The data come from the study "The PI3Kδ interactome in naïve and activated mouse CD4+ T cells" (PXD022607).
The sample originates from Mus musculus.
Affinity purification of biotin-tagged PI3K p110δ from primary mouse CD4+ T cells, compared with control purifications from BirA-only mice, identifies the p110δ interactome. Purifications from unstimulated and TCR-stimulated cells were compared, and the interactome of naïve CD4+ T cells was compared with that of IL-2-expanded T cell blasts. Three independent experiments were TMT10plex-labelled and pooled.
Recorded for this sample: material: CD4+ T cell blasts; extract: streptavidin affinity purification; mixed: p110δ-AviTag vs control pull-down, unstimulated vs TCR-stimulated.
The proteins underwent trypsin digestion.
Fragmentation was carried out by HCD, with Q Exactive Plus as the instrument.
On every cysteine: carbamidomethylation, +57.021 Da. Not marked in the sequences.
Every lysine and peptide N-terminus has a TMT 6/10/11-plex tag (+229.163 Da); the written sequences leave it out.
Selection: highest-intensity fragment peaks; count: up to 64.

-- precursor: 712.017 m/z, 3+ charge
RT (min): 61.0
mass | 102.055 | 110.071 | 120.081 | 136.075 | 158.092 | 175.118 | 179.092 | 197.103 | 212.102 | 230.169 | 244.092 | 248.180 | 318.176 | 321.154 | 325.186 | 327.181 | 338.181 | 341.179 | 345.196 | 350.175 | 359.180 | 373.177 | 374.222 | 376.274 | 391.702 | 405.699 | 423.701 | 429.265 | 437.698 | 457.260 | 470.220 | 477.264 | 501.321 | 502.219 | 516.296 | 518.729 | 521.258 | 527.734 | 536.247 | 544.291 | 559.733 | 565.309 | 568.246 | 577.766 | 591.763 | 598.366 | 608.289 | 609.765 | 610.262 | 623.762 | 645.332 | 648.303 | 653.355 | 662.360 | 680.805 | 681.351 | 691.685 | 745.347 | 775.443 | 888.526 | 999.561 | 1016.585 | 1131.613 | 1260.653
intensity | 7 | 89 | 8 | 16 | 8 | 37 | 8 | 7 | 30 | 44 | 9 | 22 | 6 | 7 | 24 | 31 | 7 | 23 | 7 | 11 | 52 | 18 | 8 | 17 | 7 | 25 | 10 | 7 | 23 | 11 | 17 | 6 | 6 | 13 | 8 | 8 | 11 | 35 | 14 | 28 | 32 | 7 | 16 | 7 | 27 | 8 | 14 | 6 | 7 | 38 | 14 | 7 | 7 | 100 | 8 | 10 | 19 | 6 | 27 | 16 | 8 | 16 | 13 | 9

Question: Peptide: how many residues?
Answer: Residue count: 16.

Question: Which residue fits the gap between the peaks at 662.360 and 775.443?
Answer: The gap equals 113.083 and corresponds to leucine or isoleucine (L/I), which has a residue mass of 113.084.

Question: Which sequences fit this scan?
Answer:
1. SGM[Oxidation]SHEEDQLIPNLYR (very strong)

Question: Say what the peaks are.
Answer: 102.055 is imm E; 110.071 is imm H; 136.075 is imm Y; 158.092 is y1-NH3; 175.118 is y1; 212.102 is int PN; 230.169 is whole tag; 244.092 is int DQ; 321.154 is y2-NH3; 325.186 is int IPN; 338.181 is y2; 373.177 is b5 2+; 374.222 is b2; 437.698 is b6 2+; 457.260 is b3-CH4SO; 502.219 is b7 2+; 521.258 is b3; 544.291 is b4-CH4SO; 559.733 is b8 2+; 565.309 is y4; 608.289 is b4; 623.762 is b9 2+; 645.332 is y5-NH3; 662.360 is y5; 681.351 is b5-CH4SO; 745.347 is b5; 775.443 is y6; 888.526 is y7; 999.561 is y8-NH3; 1016.585 is y8; 1131.613 is y9; 1260.653 is y10

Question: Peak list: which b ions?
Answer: b2, b3, b4, b5, b6, b7, b8 and b9.

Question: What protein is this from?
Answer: Pre-mRNA-processing-splicing factor 8 (Prpf8, Q99PV0), residues 1355 to 1370.